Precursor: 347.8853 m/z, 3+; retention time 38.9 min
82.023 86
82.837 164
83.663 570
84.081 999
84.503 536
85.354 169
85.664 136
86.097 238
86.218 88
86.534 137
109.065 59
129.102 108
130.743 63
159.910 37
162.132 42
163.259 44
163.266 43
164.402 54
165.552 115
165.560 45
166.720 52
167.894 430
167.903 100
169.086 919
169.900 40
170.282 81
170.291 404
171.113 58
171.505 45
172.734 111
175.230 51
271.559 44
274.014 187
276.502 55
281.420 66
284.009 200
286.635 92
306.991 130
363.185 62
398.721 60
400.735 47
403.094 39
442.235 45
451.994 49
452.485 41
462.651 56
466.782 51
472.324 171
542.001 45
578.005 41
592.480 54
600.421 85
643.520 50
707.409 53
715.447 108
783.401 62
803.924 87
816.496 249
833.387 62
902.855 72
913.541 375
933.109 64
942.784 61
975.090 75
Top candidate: KPTDKLRAL (very likely, 90%)
Formula: C46H84N14O13
Calculated mass: 1040.6342 Da
Matched intensity: 25%
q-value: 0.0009
Precursor neutral mass: 1040.634 Da
Residues the ladder does not order: L6-L9
Fragment matches: 84.081 (imm. K-NH3), 86.097 (imm. L/I), 442.235 (b4), 472.324 (y4), 600.421 (y5), 715.447 (y6), 816.496 (y7), 913.541 (y8)

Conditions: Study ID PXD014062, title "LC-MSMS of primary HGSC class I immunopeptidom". The biological material was derived from Homo sapiens. Recorded for this sample: material: ovarian tumor tissue; clinical group: high-grade serous ovarian carcinoma; extract: MHC class I immunoprecipitated peptides (W6/32). The peptides under study were measured in the absence of a protease digestion step. Instrument: Q Exactive HF.